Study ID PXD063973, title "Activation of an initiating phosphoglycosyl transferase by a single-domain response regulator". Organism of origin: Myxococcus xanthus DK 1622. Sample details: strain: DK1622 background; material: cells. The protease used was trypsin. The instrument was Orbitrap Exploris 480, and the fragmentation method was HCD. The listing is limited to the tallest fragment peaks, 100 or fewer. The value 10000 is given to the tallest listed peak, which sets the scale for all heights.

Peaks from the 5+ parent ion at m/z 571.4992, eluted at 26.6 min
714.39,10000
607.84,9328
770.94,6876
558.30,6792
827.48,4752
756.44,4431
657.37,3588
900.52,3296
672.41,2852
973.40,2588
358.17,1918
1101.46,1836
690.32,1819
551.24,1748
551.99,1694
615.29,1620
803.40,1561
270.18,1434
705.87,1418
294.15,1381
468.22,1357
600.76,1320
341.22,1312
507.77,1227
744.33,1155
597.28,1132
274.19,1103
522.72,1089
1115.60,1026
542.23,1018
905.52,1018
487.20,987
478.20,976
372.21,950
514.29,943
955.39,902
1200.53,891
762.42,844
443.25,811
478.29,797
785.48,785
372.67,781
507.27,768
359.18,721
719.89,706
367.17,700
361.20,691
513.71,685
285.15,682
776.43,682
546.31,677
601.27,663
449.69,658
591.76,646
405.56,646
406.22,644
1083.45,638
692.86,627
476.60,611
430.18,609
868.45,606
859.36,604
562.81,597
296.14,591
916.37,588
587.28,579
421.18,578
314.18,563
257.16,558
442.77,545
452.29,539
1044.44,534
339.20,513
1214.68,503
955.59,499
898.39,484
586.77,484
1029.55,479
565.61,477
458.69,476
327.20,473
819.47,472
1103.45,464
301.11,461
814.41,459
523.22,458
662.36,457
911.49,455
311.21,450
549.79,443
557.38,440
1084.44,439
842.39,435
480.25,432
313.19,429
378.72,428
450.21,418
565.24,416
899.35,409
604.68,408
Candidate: TGHATFEDGGAGVILNVVC[+57.0215]AKPNELKR
Match confidence: near certain
Formula: C123H201N37O39S
Calculated mass: 2852.4603 Da
Precursor mass error: -0.2 ppm
Source protein: DUF1449 family protein (MXAN_3570, Q1D6G3)
Organism: Myxococcus xanthus
What each peak is:
int. GVI: 270.18
b3+: 296.14
int. DGGA: 301.11
int. NVV: 313.19
int. LNV: 327.20
int. VVC[+57.0215]: 359.18
b4+: 367.17
b7++: 372.67
y6++: 378.72
y10+++: 405.56
b8-H2O++: 421.18
b8++: 430.18
y7++: 442.77
b9-H2O++: 449.69
b5-H2O+: 450.21
b9++: 458.69
b5+: 468.22
y12+++: 476.60
b10-H2O++: 478.20
y8++: 478.29
b10++: 487.20
b11-H2O++: 513.71
y13+++: 514.29
b11++: 522.72
b12-H2O++: 542.23
y9-NH3++: 549.79
b12++: 551.24
y14+++: 551.99
y9++: 558.30
b13-H2O++: 591.76
b6-H2O+: 597.28
b13++: 600.76
y10++: 607.84
b6+: 615.29
y11++: 657.37
y12-NH3++: 705.87
y12++: 714.39
b7+: 744.33
y6+: 756.44
y13-NH3++: 762.42
y13++: 770.94
y14++: 827.48
b8+: 859.36
y16++: 905.52
b9+: 916.37
b10-H2O+: 955.39
b10+: 973.40
b11+: 1044.44
b12-H2O+: 1083.45
b12+: 1101.46
y9+: 1115.60
b13+: 1200.53
y10+: 1214.68